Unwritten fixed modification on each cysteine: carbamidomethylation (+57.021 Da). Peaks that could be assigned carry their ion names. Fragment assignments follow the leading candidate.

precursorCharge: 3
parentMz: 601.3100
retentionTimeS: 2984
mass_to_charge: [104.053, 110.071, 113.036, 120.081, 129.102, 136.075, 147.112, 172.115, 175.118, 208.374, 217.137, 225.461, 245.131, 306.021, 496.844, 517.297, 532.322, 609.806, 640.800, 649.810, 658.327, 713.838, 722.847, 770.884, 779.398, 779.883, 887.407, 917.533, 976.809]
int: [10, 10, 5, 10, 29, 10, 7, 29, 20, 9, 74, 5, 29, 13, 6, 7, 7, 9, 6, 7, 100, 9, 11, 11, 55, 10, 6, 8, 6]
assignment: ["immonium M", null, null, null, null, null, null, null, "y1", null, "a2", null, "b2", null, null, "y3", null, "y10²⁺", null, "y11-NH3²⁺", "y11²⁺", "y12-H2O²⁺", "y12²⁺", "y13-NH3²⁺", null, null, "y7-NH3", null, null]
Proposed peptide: MLLEPNSITGNDWRR
ID confidence: strong, 90%
Other candidates: n/a
Mods: none; Formula: C77H124N24O24S; Calculated mass: 1800.8941 Da; Share of listed intensity explained: 56%; Backbone bonds with an ion: 6 of 14; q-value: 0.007; Protein: UNC5C-like protein (UNC5CL, Q8IV45); Protein positions: 418-432; Species: Homo sapiens; Precursor neutral mass: 1800.908 Da; Order not fixed by the main ion series: M1-L2, N6-D12, W13-R14

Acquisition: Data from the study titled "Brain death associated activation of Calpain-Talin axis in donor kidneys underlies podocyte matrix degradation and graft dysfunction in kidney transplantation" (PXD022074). Sample: Homo sapiens. Sample conditions: run type: fraction series; material: kidney cortex biopsy, pooled; fraction: gel slice 17. Peptides were generated by digestion with trypsin. The peptides were measured on Q Exactive HF.